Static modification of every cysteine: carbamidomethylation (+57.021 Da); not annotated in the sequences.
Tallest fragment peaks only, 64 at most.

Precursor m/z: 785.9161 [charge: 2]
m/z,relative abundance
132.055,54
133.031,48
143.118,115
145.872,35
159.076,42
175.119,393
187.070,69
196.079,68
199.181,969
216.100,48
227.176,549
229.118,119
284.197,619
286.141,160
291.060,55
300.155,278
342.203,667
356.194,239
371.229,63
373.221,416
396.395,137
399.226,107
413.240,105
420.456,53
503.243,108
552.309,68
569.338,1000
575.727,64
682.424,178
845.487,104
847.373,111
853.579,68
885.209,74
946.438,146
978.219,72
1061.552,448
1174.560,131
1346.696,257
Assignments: y1 +R = 175.119, y4 +PCA = 503.243, y7 +ENT = 847.373, y8 +V = 946.438, y10 +LD = 1174.560, b2 +LL = 227.176, b3 +G = 284.197, a2 = 199.181, int. ILD = 342.203, int. GILD = 399.226
Call: LLGILDVENTPCAR (99%)
Chemical formula: C67H115N19O22S | Precursor error: -0.5 ppm | Share of listed intensity explained: 46% | Backbone bonds with an ion: 7 of 13 | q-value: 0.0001 | Source protein: Cytochrome c oxidase assembly protein COX20, mitochondrial (Cox20, Q9D7J4) | Residues: 17-30

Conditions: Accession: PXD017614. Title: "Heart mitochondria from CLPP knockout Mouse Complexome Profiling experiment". Derived from Mus musculus. The sample: material: heart mitochondria; extract: digitonin, BN-PAGE gel slices. The digest was prepared with trypsin. The experiment used Q Exactive as its mass spectrometer. Multiply charged fragments may be listed at their singly charged m/z, since the data were charge-deconvoluted.